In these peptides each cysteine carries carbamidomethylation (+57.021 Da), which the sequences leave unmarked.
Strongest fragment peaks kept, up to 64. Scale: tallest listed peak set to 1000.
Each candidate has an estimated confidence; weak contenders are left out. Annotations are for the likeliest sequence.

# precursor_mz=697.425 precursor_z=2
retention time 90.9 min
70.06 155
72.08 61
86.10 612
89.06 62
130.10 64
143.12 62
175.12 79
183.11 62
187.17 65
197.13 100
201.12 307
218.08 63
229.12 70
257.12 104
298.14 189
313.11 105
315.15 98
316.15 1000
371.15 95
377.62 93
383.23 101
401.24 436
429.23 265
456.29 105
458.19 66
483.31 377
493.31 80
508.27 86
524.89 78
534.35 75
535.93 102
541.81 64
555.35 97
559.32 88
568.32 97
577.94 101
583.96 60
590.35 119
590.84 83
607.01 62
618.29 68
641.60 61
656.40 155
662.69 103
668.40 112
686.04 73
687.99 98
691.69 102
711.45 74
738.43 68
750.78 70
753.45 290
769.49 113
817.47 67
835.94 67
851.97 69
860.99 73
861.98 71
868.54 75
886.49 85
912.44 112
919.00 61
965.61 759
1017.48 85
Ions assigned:
  175.12 y1
  456.29 y4
  555.35 y5
  656.40 y6
  769.49 y7
  965.61 y9
  483.31 y9^2
  201.12 b2
  316.15 b3
  429.23 b4
  738.43 b7
  298.14 b3-H2O
  508.27 b5-H2O
  401.24 a4
  197.13 internal PV
  229.12 internal DI
  70.06 imm(P)
  72.08 imm(V)
  86.10 imm(L/I)
Ranking:
1) LSDIPVLTVPLAR	very high, 99%
Monoisotopic mass: 1392.8341 Da | Explained intensity: 57% | Backbone bonds with an ion: 8 of 12 | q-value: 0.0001 | Protein match: Universal stress protein UspA (BM92_15520, A0A059TZ39) | Location: 130-142 | Taxon: Haloferax mediterranei | Measured neutral mass: 1392.835 Da

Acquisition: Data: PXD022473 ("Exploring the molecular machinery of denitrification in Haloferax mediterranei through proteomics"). organism=Haloferax mediterranei ATCC 33500. Recorded for this sample: strain: R-4 (ATCC 33500); material: membrane fraction (detergent micelles); genotype: wild type; treatment: anaerobic with 50 mM nitrate (denitrifying); time: 6 days anaerobic incubation; medium: 20% salt water with 0.5% yeast extract; extract: Triton X-100 solubilised membrane proteins; method: reversed-phase peptide LC, positive ESI QTOF, Auto MS/MS. Peptides were generated by digestion with trypsin. Fragmentation used: CID.